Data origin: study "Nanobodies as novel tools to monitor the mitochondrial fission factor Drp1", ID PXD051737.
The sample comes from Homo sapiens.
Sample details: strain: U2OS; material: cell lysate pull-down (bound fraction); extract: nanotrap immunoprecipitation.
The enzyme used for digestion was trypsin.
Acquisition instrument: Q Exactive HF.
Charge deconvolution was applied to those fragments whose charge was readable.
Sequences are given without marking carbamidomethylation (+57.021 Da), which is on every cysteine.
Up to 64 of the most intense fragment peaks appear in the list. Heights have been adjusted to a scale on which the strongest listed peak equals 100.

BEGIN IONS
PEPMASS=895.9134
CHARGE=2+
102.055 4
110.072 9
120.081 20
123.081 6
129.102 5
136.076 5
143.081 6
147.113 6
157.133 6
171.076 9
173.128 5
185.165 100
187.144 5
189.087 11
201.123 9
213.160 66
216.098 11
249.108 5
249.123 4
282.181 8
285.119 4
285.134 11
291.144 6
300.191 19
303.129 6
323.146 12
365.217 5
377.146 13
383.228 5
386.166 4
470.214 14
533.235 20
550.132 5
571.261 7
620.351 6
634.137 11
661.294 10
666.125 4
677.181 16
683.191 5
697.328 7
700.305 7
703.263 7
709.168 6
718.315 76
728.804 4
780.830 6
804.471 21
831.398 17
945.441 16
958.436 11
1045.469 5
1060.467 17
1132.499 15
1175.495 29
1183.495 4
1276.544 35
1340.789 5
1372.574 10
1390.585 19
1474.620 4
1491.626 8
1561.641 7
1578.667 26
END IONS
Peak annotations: 249.108 y2, 533.235 y4, 661.294 y6, 718.315 y7, 831.398 y8, 945.441 y9, 1060.467 y10, 1175.495 y11, 1276.544 y12, 1390.585 y13, 1491.626 y14, 1578.667 y15, 213.160 b2, 300.191 b3, 700.305 y7-H2O, 1372.574 y13-H2O, 1474.620 y14-NH3, 1561.641 y15-NH3, 780.830 y15-H2O(2+), 282.181 b3-H2O, 383.228 b4-H2O, 185.165 a2, 171.076 internal ST-H2O, 173.128 internal LS-CO, 189.087 internal ST, 201.123 internal LS, 216.098 internal TN, 249.123 internal FT, 285.119 internal STN-H2O, 285.134 internal HF, 303.129 internal STN, 323.146 internal GGAH, 102.055 imm E, 110.072 imm H, 120.081 imm F
Putative peptide: VLSTNTDDNIGGAHFTE [99%]
PTMs: none; Elemental formula: C75H115N21O30; Theoretical neutral mass: 1789.8119 Da; Precursor error: +0.2 ppm; Matched intensity: 74%; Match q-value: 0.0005; Taxon: Homo sapiens; Neutral mass: 1789.812 Da; Termini: one end was not made by the enzyme; Residues the ladder does not order: V1-L2, G12-A13, H14-F15, T16-E17